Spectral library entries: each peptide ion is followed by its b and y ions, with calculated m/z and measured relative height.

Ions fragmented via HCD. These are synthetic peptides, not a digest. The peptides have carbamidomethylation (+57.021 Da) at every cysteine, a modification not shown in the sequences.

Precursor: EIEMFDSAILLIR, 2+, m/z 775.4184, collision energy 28
1307.703: 53 [y11]
1178.660: 57 [y10]
1047.620: 100 [y9]
900.551: 92 [y8]
785.524: 42 [y7]
698.492: 23 [y6]
650.285: 6 [b5]
627.455: 26 [y5]
524.313: 6 [y9²⁺]
514.371: 37 [y4]
503.217: 9 [b4]
401.287: 23 [y3]
372.177: 43 [b3]
288.203: 20 [y2]
243.134: 15 [b2]
175.119: 29 [y1]

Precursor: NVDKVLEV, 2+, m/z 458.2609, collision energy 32
798.436: 11 [b7]
702.403: 59 [y6]
669.393: 19 [b6]
587.376: 9 [y5]
556.309: 29 [b5]
360.213: 7 [y3]
329.146: 11 [b3]
247.129: 12 [y2]
214.119: 40 [b2]
118.086: 100 [y1]

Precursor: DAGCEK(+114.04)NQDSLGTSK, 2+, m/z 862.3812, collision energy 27
1577.650: 2 [b14]
1537.691: 3 [y13]
1490.618: 5 [b13]
1480.670: 3 [y12]
1389.570: 4 [b12]
1332.548: 14 [b11]
1320.639: 28 [y11]
1219.464: 7 [b10]
1191.596: 41 [y10]
1132.432: 16 [b9]
1017.405: 12 [b8]
949.458: 86 [y9]
889.347: 13 [b7]
835.416: 31 [y8]
804.868: 40 [y14²⁺]
775.304: 34 [b6]
769.349: 100 [y13²⁺]
740.838: 36 [y12²⁺]
707.357: 35 [y7]
660.823: 9 [y11²⁺]
596.302: 7 [y10²⁺]
592.330: 44 [y6]
533.166: 15 [b5]
505.298: 23 [y5]
404.123: 15 [b4]
392.214: 71 [y4]
354.182: 2 [y7²⁺]
335.193: 19 [y3]
244.093: 5 [b3]
234.145: 34 [y2]
187.071: 8 [b2]
147.113: 10 [y1]

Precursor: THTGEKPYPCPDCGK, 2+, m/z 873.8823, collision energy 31
1508.651: 42 [y13]
1407.603: 27 [y12]
1383.600: 16 [b12]
1221.539: 20 [y10]
1171.520: 20 [b10]
1093.444: 78 [y9]
1011.489: 3 [b9]
996.391: 9 [y8]
914.437: 34 [b8]
833.328: 79 [y7]
823.359: 19 [y14²⁺]
800.830: 6 [b14²⁺]
772.319: 6 [b13²⁺]
754.829: 27 [y13²⁺]
736.275: 10 [y6]
704.305: 3 [y12²⁺]
692.304: 4 [b12²⁺]
654.321: 32 [b6]
576.245: 56 [y5]
526.226: 33 [b5]
479.192: 4 [y4]
397.183: 6 [b4]
364.165: 45 [y3]
340.162: 31 [b3]
239.114: 100 [b2]
204.134: 10 [y2]
147.113: 5 [y1]

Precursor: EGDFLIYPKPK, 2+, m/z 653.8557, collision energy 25
1005.613: 10 [y8]
858.545: 32 [y7]
745.461: 64 [y6]
675.335: 18 [b6]
632.377: 100 [y5]
562.251: 23 [b5]
560.824: 7 [y9²⁺]
503.310: 10 [y8²⁺]
469.313: 42 [y4]
449.167: 14 [b4]
302.098: 13 [b3]
244.166: 23 [y2]
187.071: 5 [b2]

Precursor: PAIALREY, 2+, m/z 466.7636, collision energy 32
835.467: 100 [y7]
764.430: 96 [y6]
651.346: 79 [y5]
580.309: 20 [y4]
467.225: 8 [y3]
466.302: 1 [b5]
353.218: 3 [b4]
282.181: 9 [b3]
182.081: 6 [y1]
169.097: 67 [b2]

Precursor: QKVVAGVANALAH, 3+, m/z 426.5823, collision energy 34
682.425: 4 [b7]
596.315: 16 [y6]
583.356: 14 [b6]
525.278: 16 [y5]
455.298: 5 [b4]
411.235: 19 [y4]
356.229: 7 [b3]
340.198: 19 [y3]
292.182: 1 [b6²⁺]
257.161: 3 [b2]
227.114: 67 [y2]
156.077: 100 [y1]

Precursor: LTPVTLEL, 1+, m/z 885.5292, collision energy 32
671.397: 89 [y6]
625.392: 22 [b6]
512.308: 42 [b5]
411.260: 100 [b4]
261.145: 28 [y2]
215.139: 54 [b2]

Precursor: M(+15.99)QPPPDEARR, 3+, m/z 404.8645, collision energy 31
840.432: 5 [y7]
743.379: 18 [y6]
646.327: 2 [y5]
531.300: 8 [y4]
469.246: 64 [y8²⁺]
420.720: 100 [y7²⁺]
402.257: 3 [y3]
373.154: 1 [b3]
372.193: 41 [y6²⁺]
323.667: 5 [y5²⁺]
276.101: 10 [b2]
266.154: 20 [y4²⁺]
201.632: 10 [y3²⁺]
175.119: 21 [y1]

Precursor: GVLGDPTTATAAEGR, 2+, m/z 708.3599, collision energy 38
1259.623: 2 [y13]
1146.539: 14 [y12]
1089.517: 5 [y11]
974.490: 100 [y10]
877.437: 18 [y9]
776.390: 27 [y8]
675.342: 23 [y7]
604.305: 23 [y6]
503.257: 13 [y5]
487.749: 5 [y10²⁺]
442.230: 2 [b5]
432.220: 10 [y4]
361.183: 5 [y3]
327.203: 3 [b4]
270.181: 8 [b3]
232.140: 28 [y2]
175.119: 13 [y1]
157.097: 21 [b2]

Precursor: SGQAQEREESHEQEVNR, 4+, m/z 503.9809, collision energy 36
1015.444: 8 [b9]
998.465: 8 [y8]
911.433: 8 [y7]
870.898: 29 [y14²⁺]
862.877: 6 [b15²⁺]
835.380: 13 [y13²⁺]
813.343: 4 [b14²⁺]
774.374: 99 [y6]
771.351: 13 [y12²⁺]
757.359: 12 [b7]
706.829: 6 [y11²⁺]
645.331: 100 [y5]
642.628: 26 [y16³⁺]
628.779: 2 [y10²⁺]
623.621: 10 [y15³⁺]
620.271: 2 [b11²⁺]
580.935: 63 [y14³⁺]
575.587: 13 [b15³⁺]
564.257: 6 [y9²⁺]
557.256: 21 [y13³⁺]
517.273: 55 [y4]
514.569: 7 [y12³⁺]
499.736: 25 [y8²⁺]
472.215: 2 [b5]
471.555: 9 [y11³⁺]
456.220: 27 [y7²⁺]
388.230: 41 [y3]
379.183: 1 [b7²⁺]
344.156: 2 [b4]
289.162: 20 [y2]
273.119: 13 [b3]
175.119: 31 [y1]
145.061: 58 [b2]

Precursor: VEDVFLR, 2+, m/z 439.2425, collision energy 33
778.409: 60 [y6]
649.367: 100 [y5]
534.340: 32 [y4]
435.271: 20 [y3]
344.145: 10 [b3]
288.203: 13 [y2]
229.118: 16 [b2]
175.119: 58 [y1]